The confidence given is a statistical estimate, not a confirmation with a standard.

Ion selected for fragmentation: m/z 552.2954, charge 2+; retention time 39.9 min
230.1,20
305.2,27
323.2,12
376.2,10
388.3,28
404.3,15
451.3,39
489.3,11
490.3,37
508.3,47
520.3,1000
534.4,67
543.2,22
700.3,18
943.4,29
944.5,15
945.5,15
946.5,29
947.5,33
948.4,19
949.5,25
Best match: (tmtpro)-VAYSM(ox)GR - 60%
Measured neutral mass: 1102.576 Da
Labelled peaks: 404.3 [b1] | 543.2 [p-H2O^2]

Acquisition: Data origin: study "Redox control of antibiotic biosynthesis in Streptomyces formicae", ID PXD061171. The sample was taken from Streptomyces formicae. Conditions of this sample: material: whole-cell biomass; medium: SFM agar; time: 5 days growth. Enzymatic digestion was performed using trypsin. Instrument = Orbitrap Eclipse; fragmentation = CID. The fragment scans are low resolution (about ±0.5 m/z).